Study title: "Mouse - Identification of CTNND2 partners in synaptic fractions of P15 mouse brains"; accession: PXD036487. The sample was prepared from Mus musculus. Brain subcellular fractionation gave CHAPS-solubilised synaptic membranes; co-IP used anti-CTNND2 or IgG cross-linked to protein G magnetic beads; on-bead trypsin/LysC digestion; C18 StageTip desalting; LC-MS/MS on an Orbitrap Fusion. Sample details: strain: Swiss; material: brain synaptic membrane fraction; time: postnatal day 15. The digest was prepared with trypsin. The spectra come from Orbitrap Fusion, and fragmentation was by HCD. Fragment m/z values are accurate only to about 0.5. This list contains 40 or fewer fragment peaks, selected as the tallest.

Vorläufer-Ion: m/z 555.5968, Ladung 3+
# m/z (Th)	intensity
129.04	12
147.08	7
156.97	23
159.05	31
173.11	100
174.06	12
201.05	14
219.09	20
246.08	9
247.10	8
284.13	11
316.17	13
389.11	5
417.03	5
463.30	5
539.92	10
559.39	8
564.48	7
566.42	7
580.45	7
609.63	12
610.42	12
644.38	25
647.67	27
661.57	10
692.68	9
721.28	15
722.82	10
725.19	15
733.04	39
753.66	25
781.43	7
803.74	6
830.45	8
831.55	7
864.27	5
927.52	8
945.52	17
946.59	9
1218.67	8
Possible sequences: {"SIDMSWDSVTMKHK": 0.99}
Calculated mass: 1663.7698 Da | Explained intensity: 54% | Backbone bonds with an ion: 9 of 13 | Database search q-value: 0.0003 | Source protein: Poly(U)-binding-splicing factor PUF60 (Puf60, Q3UEB3) | Protein's organism: Mus musculus | Precursor neutral mass: 1663.769 Da | Residues whose order the peaks leave open: S1-I2, S8-V9, T10-K12
Fragment annotation:
y1-H2O: 129.04
y1: 147.08
imm(W): 159.05
a2: 173.11
b2: 201.05
y2: 284.13
b3: 316.17
y9++: 566.42
y10++: 609.63
y5: 644.38
y12++: 733.04
y7: 830.45
y8-H2O: 927.52
y8: 945.52
y8 isotope: 946.59
y10: 1218.67